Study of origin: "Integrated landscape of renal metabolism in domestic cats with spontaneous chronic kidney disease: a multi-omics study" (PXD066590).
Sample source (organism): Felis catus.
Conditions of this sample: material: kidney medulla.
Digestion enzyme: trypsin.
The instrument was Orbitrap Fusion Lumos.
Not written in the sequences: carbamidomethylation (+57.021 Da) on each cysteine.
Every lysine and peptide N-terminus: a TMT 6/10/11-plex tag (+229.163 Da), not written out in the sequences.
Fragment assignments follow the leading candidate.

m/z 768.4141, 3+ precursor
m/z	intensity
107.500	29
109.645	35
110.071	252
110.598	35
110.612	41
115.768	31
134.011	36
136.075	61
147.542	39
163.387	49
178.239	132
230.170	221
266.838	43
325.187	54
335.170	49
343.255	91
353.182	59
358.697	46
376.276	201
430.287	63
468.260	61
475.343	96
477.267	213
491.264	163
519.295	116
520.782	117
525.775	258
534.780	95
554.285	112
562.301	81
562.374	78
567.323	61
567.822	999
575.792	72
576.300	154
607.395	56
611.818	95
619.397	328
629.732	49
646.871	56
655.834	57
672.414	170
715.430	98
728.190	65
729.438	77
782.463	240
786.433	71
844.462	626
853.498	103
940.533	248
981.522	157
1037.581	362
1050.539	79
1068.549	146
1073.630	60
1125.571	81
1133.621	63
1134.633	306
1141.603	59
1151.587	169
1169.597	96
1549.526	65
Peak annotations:
110.071: imm H
136.075: imm Y
230.170: cleaved tag
343.255: b1
353.182: PPSA internal
376.276: y1
430.287: b2
475.343: y2
491.264: b7²⁺
519.295: y8²⁺
525.775: b8-H2O²⁺
534.780: b8²⁺
562.374: y3
567.822: y9²⁺
576.300: b9-H2O²⁺
619.397: y4
672.414: b4
729.438: b5
782.463: y5
844.462: b6
853.498: y6
940.533: y7
981.522: b7
1037.581: y8
1050.539: b8-H2O
1068.549: b8
1134.633: y9
1141.603: a9
1151.587: b9-H2O
1169.597: b9
Interpretation: LSLEGDHSTPPSAYGSVK
Estimated probability: 99%
Alternative assignments: none close
Modified residues: only the fixed ones | Elemental formula: C96[13C]8H165N23[15N]2O33 | Monoisotopic mass: 2302.2211 Da | Explained intensity: 74% | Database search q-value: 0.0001